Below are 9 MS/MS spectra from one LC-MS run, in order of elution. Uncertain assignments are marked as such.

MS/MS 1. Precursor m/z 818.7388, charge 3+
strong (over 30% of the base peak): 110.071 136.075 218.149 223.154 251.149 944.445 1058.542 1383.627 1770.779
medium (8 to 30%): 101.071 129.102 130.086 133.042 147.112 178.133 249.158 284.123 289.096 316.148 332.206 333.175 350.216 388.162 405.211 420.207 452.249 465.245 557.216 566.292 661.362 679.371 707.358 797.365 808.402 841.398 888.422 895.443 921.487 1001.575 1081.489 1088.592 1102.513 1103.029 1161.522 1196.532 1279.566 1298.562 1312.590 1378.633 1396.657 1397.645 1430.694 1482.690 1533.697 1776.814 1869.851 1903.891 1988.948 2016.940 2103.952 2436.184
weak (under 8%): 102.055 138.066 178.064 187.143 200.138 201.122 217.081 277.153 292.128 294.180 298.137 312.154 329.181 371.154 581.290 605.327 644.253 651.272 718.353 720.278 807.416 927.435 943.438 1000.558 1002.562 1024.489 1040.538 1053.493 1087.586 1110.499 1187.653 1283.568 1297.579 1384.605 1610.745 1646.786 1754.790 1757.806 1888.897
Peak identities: 147.112 -> y1 +K, 218.149 -> y2 +A, 333.175 -> y3 +N(deam), 420.207 -> y4 +S, 707.358 -> y7 +SSI, 808.402 -> y8 +T, 921.487 -> y9 +L, 1058.542 -> y10 +H, 1430.694 -> y14, 888.422 -> y17 2+ +SEE, 1888.897 -> y18 +I, 1102.513 -> y21 2+ +VDT, 251.149 -> b2 +HL, 350.216 -> b3 +V, 465.245 -> b4 +D, 566.292 -> b5 +T, 679.371 -> b6 +I, 895.443 -> b8 +SE, 1024.489 -> b9 +E, 1081.489 -> b10 +G, 1196.532 -> b11 +D, 1297.579 -> b12 +T, 1396.657 -> b13 +V, 1533.697 -> b14 +H, 1646.786 -> b15 +L, 129.102 -> y1-H2O, 130.086 -> y1-NH3, 200.138 -> y2-H2O, 201.122 -> y2-NH3, 316.148 -> y3-NH3, 452.249 -> y9-H2O 2+, 1040.538 -> y10-H2O, 1757.806 -> y17-H2O, 332.206 -> b3-H2O, 661.362 -> b6-H2O, 1279.566 -> b12-H2O, 1378.633 -> b13-H2O, 1903.891 -> b18-H2O, 2016.940 -> b19-H2O, 1110.499 -> b21-NH3 2+, 223.154 -> a2, 217.081 -> int(DT), 102.055 -> imm(E), 110.071 -> imm(H)
Peptide call: HLVDTISEEGDTVHLTSSISN(deam)AK
Probability: 99%
Error: +1.0 ppm
Source protein: Titin (Ttn, A2ASS6)
Neutral mass: 2453.195 Da

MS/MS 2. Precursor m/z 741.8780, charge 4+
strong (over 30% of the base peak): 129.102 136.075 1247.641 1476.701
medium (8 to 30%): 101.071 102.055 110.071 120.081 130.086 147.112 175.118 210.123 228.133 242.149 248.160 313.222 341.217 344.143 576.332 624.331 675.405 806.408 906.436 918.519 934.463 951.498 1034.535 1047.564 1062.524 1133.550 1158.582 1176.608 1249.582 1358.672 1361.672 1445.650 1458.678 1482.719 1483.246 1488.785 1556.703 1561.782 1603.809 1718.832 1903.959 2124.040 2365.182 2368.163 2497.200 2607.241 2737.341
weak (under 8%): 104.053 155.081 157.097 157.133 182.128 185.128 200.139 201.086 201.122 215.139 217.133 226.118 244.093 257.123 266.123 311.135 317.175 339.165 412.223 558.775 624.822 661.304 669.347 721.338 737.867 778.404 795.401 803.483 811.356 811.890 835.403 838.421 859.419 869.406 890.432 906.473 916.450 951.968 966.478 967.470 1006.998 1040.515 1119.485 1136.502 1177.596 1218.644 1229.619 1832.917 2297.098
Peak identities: 147.112 -> y1 +K, 248.160 -> y2 +T, 576.332 -> y5 +NTL, 675.405 -> y6 +V, 803.483 -> y7 +K, 918.519 -> y8 +D, 1047.564 -> y9 +E, 1176.608 -> y10 +E, 1247.641 -> y11 +A, 624.331 -> y11 2+, 1488.785 -> y13 +LQ, 1603.809 -> y14 +D, 1718.832 -> y15 +D, 916.450 -> y16 2+ +L, 951.968 -> y17 2+ +A, 2737.341 -> y24, 157.097 -> b1 +(fo)-K, 228.133 -> b2 +A, 341.217 -> b3 +L, 669.347 -> b6 +QEA, 806.408 -> b7 +H, 934.463 -> b8 +Q, 1062.524 -> b9 +Q, 1133.550 -> b10 +A, 1361.672 -> b12 +LD, 1476.701 -> b13 +D, 795.401 -> b14 2+ +L, 859.419 -> b15 2+ +Q, 721.338 -> b19 3+, 906.436 -> b24 3+, 130.086 -> y1-NH3, 1158.582 -> y10-H2O, 1358.672 -> y12-NH3, 1006.998 -> y18-H2O 2+, 2607.241 -> y23-NH3, 210.123 -> b2-H2O, 558.775 -> b10-NH3 2+, 1229.619 -> b11-NH3, 1458.678 -> b13-H2O, 129.102 -> a1, 200.139 -> a2, 313.222 -> a3, 906.473 -> a8, 1034.535 -> a9, 157.133 -> int(AL-CO), 185.128 -> int(AL), 201.086 -> int(EA), 215.139 -> int(TL), 242.149 -> int(LQ), 257.123 -> int(QQ), 266.123 -> int(HQ), 344.143 -> int(LDD), 101.071 -> imm(Q), 102.055 -> imm(E), 110.071 -> imm(H)
Peptide call: (fo)-KALQEAHQQALDDLQAEEDKVNTLTK
Probability: 90%
Error: -0.2 ppm
Neutral mass: 2963.483 Da

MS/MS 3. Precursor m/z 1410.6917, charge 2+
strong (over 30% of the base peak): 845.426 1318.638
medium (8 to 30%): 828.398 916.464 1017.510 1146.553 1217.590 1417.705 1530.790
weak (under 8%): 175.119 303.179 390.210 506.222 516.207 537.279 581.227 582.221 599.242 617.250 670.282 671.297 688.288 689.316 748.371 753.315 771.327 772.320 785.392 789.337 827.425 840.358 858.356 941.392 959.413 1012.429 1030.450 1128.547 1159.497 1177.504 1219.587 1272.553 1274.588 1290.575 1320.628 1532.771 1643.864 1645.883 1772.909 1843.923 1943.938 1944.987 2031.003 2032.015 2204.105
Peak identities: 175.119 -> y1 +R, 303.179 -> y2 +Q, 390.210 -> y3 +S, 537.279 -> y4 +F, 748.371 -> y6 +PN, 845.426 -> y7 +P, 916.464 -> y8 +A, 1017.510 -> y9 +T, 1146.553 -> y10 +E, 1217.590 -> y11 +A, 1318.638 -> y12 +T, 1417.705 -> y13 +V, 1530.790 -> y14 +L, 1643.864 -> y15 +L, 1772.909 -> y16 +E, 1944.987 -> y18 +TA, 2032.015 -> y19 +S, 2204.105 -> y21 +AT, 617.250 -> b7, 688.288 -> b8 +A, 789.337 -> b9 +T, 1177.504 -> b13, 1290.575 -> b14 +L, 827.425 -> y7-H2O, 828.398 -> y7-NH3, 1128.547 -> y10-H2O, 599.242 -> b7-H2O, 670.282 -> b8-H2O, 771.327 -> b9-H2O, 772.320 -> b9-NH3, 858.356 -> b10-H2O, 959.413 -> b11-H2O, 1030.450 -> b12-H2O, 1159.497 -> b13-H2O, 1272.553 -> b14-H2O
Peptide call: ATN(deam)GSGQATSTAELLVTAETAPPNFSQR
Probability: 85%
Error: +4.1 ppm
Source protein: Titin (Ttn, A2ASS6)
Neutral mass: 2819.369 Da

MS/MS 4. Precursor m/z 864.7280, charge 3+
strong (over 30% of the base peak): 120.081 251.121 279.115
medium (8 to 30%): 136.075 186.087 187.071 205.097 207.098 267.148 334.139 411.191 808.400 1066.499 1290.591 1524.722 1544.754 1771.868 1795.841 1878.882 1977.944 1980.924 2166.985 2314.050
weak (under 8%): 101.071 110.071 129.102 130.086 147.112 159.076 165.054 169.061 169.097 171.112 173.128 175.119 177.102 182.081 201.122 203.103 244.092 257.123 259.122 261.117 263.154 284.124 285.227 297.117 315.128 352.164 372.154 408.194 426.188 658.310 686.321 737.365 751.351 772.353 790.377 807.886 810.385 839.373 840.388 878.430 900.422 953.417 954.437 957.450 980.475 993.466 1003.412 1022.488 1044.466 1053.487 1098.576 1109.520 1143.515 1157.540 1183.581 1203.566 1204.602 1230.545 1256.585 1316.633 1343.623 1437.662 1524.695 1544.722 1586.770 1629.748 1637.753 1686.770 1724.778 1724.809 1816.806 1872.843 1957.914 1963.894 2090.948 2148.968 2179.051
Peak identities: 182.081 -> y1 +Y, 839.373 -> y7, 953.417 -> y8 +N, 1066.499 -> y9 +L, 1203.566 -> y10 +H, 1290.591 -> y11 +S, 1437.662 -> y12 +F, 1524.695 -> y13 +S, 1724.809 -> y15 +SL, 1795.841 -> y16 +A, 1980.924 -> y18 +GQ, 2166.985 -> y20 +GE, 2314.050 -> y21 +F, 1157.540 -> y21 2+, 279.115 -> b2 +MF, 426.188 -> b3 +F, 411.191 -> y7-H2O 2+, 810.385 -> y14-H2O 2+, 1963.894 -> y18-NH3, 2148.968 -> y20-H2O, 251.121 -> a2, 159.076 -> int(AS), 169.061 -> int(GE-H2O), 171.112 -> int(GL), 173.128 -> int(SL-CO), 177.102 -> int(FG-CO), 186.087 -> int(GQ), 187.071 -> int(GE), 201.122 -> int(SL), 205.097 -> int(FG), 244.092 -> int(GEG), 257.123 -> int(GQA), 297.117 -> int(EGQ-H2O), 315.128 -> int(EGQ), 334.139 -> int(FGE), 352.164 -> int(FFG), 101.071 -> imm(Q), 110.071 -> imm(H), 120.081 -> imm(F), 136.075 -> imm(Y)
Peptide call: MFFGEGQASLSFSHLNKDDEGLY
Probability: 99%
Error: -0.6 ppm
Source protein: Myomesin 2 (Myom2, Q14BI5)
Neutral mass: 2591.162 Da

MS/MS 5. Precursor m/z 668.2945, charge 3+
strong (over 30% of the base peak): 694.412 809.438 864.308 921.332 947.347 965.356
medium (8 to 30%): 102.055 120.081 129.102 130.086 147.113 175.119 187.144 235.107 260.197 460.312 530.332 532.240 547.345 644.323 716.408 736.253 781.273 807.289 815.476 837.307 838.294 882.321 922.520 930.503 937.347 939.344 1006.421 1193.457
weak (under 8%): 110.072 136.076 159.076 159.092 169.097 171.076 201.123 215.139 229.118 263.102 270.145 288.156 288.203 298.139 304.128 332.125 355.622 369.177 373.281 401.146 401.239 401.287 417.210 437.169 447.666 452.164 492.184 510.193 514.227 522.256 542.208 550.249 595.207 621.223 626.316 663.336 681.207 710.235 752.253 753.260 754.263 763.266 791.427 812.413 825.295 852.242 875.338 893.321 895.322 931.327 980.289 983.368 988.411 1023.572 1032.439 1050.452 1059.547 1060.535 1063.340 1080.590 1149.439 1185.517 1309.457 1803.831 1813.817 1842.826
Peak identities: 147.113 -> y1 +K, 260.197 -> y2 +L, 373.281 -> y3 +L, 187.144 -> y3 2+, 460.312 -> y4 +S, 547.345 -> y5 +S, 694.412 -> y6 +F, 809.438 -> y7 +D, 922.520 -> y8 +L, 1023.572 -> y9 +T, 1080.590 -> y10 +G, 852.242 -> b7, 980.289 -> b9 +AG, 1309.457 -> b12 +TLD, 129.102 -> y1-H2O, 130.086 -> y1-NH3, 791.427 -> y7-H2O, 1803.831 -> y17-H3PO4, 171.076 -> b2-H3PO4, 510.193 -> b5-H3PO4, 754.263 -> b7-H3PO4, 825.295 -> b8-H3PO4, 882.321 -> b9-H3PO4, 983.368 -> b10-H3PO4, 1063.340 -> b10-H2O, 492.184 -> b10-H3PO4 2+, 270.145 -> int(SSL-H2O), 288.156 -> int(SSL), 401.239 -> int(SSLL), 437.169 -> int(DFSS), 102.055 -> imm(E), 110.072 -> imm(H), 120.081 -> imm(F)
Peptide call: TS(ph)DSHEDAGTLDFSSLLK
Probability: 60%
Other candidates: TSDS(ph)HEDAGTLDFSSLLK (prob. 30%); T(ph)SDSHEDAGTLDFSSLLK (prob. 5%)
Same sequence; the site is what is uncertain.
Source protein: Myosin-binding protein C, cardiac-type (Mybpc3, Q3UIK0)
Neutral mass: 2001.862 Da

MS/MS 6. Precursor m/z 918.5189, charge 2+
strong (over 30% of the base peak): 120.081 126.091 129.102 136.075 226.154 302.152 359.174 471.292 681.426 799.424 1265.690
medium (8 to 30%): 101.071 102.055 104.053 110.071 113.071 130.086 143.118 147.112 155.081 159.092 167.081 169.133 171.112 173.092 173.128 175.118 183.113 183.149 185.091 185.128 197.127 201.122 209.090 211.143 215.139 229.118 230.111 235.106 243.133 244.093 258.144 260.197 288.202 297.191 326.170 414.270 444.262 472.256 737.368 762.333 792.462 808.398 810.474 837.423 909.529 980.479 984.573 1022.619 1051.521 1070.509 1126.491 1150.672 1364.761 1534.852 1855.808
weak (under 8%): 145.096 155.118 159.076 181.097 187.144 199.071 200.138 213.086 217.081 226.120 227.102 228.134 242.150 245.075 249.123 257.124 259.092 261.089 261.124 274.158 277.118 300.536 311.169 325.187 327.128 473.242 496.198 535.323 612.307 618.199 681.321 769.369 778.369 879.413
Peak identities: 147.112 -> y1 +K, 260.197 -> y2 +I, 414.270 -> y4 +PG, 471.292 -> y5 +G, 681.426 -> y7 +PL, 810.474 -> y8 +E, 909.529 -> y9 +V, 1022.619 -> y10 +L, 1150.672 -> y11 +Q, 1265.690 -> y12 +D, 1364.761 -> y13 +V, 1534.852 -> y15 +GL, 302.152 -> b2 +K(ac)M, 359.174 -> b3 +G, 472.256 -> b4 +L, 129.102 -> y1-H2O, 130.086 -> y1-NH3, 792.462 -> y8-H2O, 143.118 -> a1, 274.158 -> a2, 444.262 -> a4, 325.187 -> int(LGPG), 326.170 -> int(VEP), 535.323 -> int(PLGPGI), 101.071 -> imm(Q), 102.055 -> imm(E), 104.053 -> imm(M), 126.091 -> imm(K(ac)-NH3)
Peptide call: K(ac)MGLVDQLVEPLGPGIK
Probability: 90%
Error: +0.3 ppm
Source protein: Trifunctional enzyme subunit alpha, mitochondrial (Hadha, Q8BMS1)
Neutral mass: 1835.023 Da

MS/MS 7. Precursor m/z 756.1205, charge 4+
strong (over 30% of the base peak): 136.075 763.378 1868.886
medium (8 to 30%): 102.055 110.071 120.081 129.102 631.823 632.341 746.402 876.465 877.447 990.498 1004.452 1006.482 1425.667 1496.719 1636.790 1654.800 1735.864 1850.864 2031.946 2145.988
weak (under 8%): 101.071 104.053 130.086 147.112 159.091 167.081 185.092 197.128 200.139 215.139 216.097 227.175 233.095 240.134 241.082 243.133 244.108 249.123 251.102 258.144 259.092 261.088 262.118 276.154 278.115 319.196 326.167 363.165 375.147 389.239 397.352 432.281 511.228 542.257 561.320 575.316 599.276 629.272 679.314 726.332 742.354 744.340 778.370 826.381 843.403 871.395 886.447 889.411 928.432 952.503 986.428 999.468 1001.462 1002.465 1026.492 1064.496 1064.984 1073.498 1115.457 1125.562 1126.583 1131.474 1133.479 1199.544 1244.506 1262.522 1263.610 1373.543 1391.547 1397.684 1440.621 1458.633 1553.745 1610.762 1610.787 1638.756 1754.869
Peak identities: 147.112 -> y1 +K, 276.154 -> y2 +E, 389.239 -> y3 +L, 575.316 -> y4 +W, 632.341 -> y5 +G, 763.378 -> y6 +M, 876.465 -> y7 +I, 990.498 -> y8 +N, 542.257 -> b5, 679.314 -> b6 +H, 826.381 -> b7 +F, 1026.492 -> b9 +SL, 1125.562 -> b10 +V, 631.823 -> b11 2+ +H, 1425.667 -> b12 +Y, 1496.719 -> b13 +A, 1553.745 -> b14 +G, 1654.800 -> b15 +T, 877.447 -> b16 2+ +V, 1868.886 -> b17 +D, 2031.946 -> b18 +Y, 2145.988 -> b19 +N, 1073.498 -> b19 2+, 129.102 -> y1-H2O, 130.086 -> y1-NH3, 258.144 -> y2-H2O, 1636.790 -> b15-H2O, 1735.864 -> b16-H2O, 1850.864 -> b17-H2O, 1064.496 -> b19-H2O 2+, 1064.984 -> b19-NH3 2+, 1397.684 -> a12, 215.139 -> int(LE-CO), 243.133 -> int(LE), 244.108 -> int(GW), 278.115 -> int(YN), 375.147 -> int(MGW), 101.071 -> imm(Q), 102.055 -> imm(E), 104.053 -> imm(M), 110.071 -> imm(H), 120.081 -> imm(F), 136.075 -> imm(Y), 159.091 -> imm(W)
Peptide call: (fo)-GKQEAHFSLVHYAGTVDYNIMGWLEK
Probability: 85%
Error: +1.3 ppm
Source protein: Myosin-6 (Myh6, Q02566)
Neutral mass: 3020.453 Da

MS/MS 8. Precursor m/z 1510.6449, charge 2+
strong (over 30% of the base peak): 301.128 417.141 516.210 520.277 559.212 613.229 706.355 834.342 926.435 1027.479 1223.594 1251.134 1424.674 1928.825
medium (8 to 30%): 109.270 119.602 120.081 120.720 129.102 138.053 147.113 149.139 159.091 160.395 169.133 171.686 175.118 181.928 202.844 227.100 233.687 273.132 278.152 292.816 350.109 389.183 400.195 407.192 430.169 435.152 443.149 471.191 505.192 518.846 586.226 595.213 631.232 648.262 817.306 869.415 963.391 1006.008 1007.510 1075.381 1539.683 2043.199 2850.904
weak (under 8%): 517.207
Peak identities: 147.113 -> y1 +K, 278.152 -> y2 +M, 407.192 -> y3 +E, 520.277 -> y4 +L, 706.355 -> y5 +W, 869.415 -> y6 +Y, 926.435 -> y7 +G, 1027.479 -> y8 +T, 1223.594 -> y10 +PV, 1424.674 -> y13 +GGS, 1539.683 -> y14 +D, 435.152 -> b4, 648.262 -> b6 +VN, 834.342 -> b7 +W, 963.391 -> b8 +E, 129.102 -> y1-H2O, 389.183 -> y3-H2O, 417.141 -> b4-H2O, 516.210 -> b5-H2O, 631.232 -> b6-NH3, 817.306 -> b7-NH3, 1075.381 -> b9-NH3, 227.100 -> int(EP), 273.132 -> int(NW-CO), 301.128 -> int(NW), 400.195 -> int(VNW), 430.169 -> int(NWE), 505.192 -> int(PEYD), 559.212 -> int(NWEE), 159.091 -> imm(W)
Peptide call: N(deam)SMTVNWEEPEYDGGSPVTGYWLEMK
Probability: 98%
Error: -4.6 ppm
Source protein: Titin (Ttn, A2ASS6)
Neutral mass: 3019.275 Da

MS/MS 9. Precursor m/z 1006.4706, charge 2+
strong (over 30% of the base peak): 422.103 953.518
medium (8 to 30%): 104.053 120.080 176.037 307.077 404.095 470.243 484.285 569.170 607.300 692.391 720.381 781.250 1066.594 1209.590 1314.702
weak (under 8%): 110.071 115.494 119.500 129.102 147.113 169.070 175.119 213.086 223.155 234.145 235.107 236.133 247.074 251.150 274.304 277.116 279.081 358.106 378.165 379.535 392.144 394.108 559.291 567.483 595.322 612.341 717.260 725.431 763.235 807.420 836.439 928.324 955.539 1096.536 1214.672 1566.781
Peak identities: 147.113 -> y1 +K, 234.145 -> y2 +S, 484.285 -> y4 +HI, 612.341 -> y5 +Q, 725.431 -> y6 +L, 953.518 -> y8 +PM, 1066.594 -> y9 +L, 1314.702 -> y11 +TF, 176.037 -> b1 +(fo)-M(ox), 307.077 -> b2 +M, 422.103 -> b3 +D, 569.170 -> b4 +F, 129.102 -> y1-H2O, 595.322 -> y5-NH3, 358.106 -> b3-CH4SO, 404.095 -> b3-H2O, 781.250 -> b6-H2O, 928.324 -> b7-H2O, 279.081 -> a2, 394.108 -> a3, 223.155 -> int(HI-CO), 247.074 -> int(MD), 251.150 -> int(HI), 277.116 -> int(FE), 378.165 -> int(FET), 392.144 -> int(DFE), 470.243 -> int(PMLQ), 607.300 -> int(PMLQH), 720.381 -> int(PMLQHI), 104.053 -> imm(M), 110.071 -> imm(H), 120.080 -> imm(F)
Peptide call: (fo)-M(ox)MDFETFLPMLQHISK
Probability: 65%
Other candidates: (fo)-MM(ox)DFETFLPMLQHISK (prob. 20%)
Same sequence; the site is what is uncertain.
Source protein: Myosin light chain 3 (Myl3, P09542)
Neutral mass: 2010.927 Da

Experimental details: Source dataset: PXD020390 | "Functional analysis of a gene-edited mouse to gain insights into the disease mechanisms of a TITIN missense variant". Sample: Mus musculus. Recorded for this sample: material: heart. Cleaved with trypsin. The peptides were measured on Q Exactive.